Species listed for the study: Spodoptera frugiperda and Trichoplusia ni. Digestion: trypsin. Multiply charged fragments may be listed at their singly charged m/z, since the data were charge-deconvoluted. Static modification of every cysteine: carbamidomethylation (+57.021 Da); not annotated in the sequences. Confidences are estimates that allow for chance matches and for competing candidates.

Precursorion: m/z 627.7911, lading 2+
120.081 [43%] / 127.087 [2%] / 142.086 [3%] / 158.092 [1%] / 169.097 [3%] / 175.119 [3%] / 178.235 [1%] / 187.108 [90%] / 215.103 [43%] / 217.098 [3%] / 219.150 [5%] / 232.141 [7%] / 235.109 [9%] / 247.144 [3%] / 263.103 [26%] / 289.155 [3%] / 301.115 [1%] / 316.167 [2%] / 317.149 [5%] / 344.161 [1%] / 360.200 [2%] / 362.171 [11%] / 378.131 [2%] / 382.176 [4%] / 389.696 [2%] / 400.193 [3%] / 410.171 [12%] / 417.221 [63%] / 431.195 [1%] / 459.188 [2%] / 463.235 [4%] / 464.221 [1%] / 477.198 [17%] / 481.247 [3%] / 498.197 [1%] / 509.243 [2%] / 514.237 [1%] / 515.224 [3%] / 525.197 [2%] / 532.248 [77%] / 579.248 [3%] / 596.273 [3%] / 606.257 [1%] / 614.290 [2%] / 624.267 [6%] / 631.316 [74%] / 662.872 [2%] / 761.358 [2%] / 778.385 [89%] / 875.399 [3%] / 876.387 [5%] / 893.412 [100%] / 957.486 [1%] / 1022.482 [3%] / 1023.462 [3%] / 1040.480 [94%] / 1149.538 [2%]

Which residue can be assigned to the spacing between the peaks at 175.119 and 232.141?
That is a gap of 57.022, so it matches glycine (G) (residue mass 57.021).

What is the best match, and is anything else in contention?
DVFDFVN[Deamidated]GQGR, probability 0.99

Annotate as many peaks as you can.
y8	893.41
y9	1040.48
a2	187.11
y7	778.39
y5	532.25
y6	631.32
y4	417.22
imm F	120.08
b2	215.10
int FD	263.10
b4	477.20
int FDF	410.17
b3	362.17
int FD-CO	235.11
y2	232.14
b5	624.27
int VF-CO	219.15
y8-NH3	876.39
int VF	247.14
y5-NH3	515.22
a5	596.27
y1	175.12
y8-H2O	875.40
y4-NH3	400.19
y7-NH3	761.36
y7++	389.70
y3	360.20
b4-H2O	459.19
int VFDF	509.24
y6-NH3	614.29
b3-H2O	344.16
y1-NH3	158.09
int N[Deamidated]GQ	301.12
b5-H2O	606.26

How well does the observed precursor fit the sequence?
Error in ppm: 0.0 (calculated m/z 627.7911).